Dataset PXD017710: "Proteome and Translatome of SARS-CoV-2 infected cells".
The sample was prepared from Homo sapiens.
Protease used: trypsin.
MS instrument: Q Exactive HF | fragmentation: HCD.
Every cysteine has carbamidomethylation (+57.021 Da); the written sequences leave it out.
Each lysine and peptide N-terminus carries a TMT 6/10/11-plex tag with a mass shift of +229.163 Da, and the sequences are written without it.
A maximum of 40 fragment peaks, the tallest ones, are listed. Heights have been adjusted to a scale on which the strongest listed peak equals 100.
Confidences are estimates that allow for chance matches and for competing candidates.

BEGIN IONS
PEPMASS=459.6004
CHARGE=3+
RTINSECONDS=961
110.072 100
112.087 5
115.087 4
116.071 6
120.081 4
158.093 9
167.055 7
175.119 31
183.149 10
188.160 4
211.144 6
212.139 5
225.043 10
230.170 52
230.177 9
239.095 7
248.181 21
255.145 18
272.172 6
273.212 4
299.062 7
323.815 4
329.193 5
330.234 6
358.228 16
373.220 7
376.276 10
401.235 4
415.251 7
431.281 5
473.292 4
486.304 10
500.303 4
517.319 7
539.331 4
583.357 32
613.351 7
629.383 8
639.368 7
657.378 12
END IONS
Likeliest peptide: QTPTHPLTPR (99%)
Chemical formula: C58[13C]4H102N17[15N]O17
Theoretical neutral mass: 1375.7775 Da
Precursor mass error: +1.4 ppm
Protein match: Origin recognition complex subunit 1 (ORC1, Q13415)
Location: 223-232
Neutral mass: 1375.779 Da
Order not fixed by the main ion series: T2-T4
Annotated peaks: y1 175.119, y2 272.172, y3 373.220, y4 486.304, y5 583.357, b1 358.228, b4 657.378, y1-NH3 158.093, y2-NH3 255.145, b4-H2O 639.368, a1 330.234, a2 431.281, a4 629.383, int(PL-CO) 183.149, int(PL) 211.144, immonium H 110.072, immonium R-NH3 112.087, tag ion 230.170